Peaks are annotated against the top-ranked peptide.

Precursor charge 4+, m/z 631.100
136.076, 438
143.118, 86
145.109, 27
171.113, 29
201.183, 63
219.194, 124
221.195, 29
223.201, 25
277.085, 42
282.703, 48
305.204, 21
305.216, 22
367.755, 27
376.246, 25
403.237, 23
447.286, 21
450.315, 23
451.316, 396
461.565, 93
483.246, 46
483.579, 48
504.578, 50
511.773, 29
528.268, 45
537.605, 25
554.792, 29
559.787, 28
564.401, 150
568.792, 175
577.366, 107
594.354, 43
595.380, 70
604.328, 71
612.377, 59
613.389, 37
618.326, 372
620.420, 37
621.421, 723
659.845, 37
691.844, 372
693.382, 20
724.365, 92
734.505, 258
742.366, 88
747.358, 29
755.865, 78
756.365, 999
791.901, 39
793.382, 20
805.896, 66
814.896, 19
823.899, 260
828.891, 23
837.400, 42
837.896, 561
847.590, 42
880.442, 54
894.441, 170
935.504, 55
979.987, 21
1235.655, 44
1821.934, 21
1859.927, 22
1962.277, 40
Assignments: imm(Y) 136.076; int(IG-CO) 143.118; int(IG) 171.113; int(M(+15.99)E) 277.085; y2++ 282.703; whole tag 305.216; y4++ 367.755; b1 376.246; b2 447.286; y1 451.316; b7++ 511.773; b8-H2O++ 559.787; y2 564.401; b8++ 568.792; b3 594.354; b9++ 618.326; y3 621.421; b10++ 691.844; y4 734.505; b11-H2O++ 747.358; b11++ 756.365; b12-H2O++ 828.891; b12++ 837.896; y5 847.590; b13++ 894.441; b6 935.504; b9 1235.655
Candidates: {"(+304.21)-AAFFGHSNVM(+15.99)EYLIGLK(+304.21)": "99%"}
Bond coverage: 14 of 16

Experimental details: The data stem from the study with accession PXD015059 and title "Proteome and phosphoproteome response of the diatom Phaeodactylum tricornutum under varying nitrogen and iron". Sample source (organism): Phaeodactylum tricornutum. Experimental condition: material: cells; fraction: fraction 2. MS/MS acquired on LTQ Orbitrap Velos.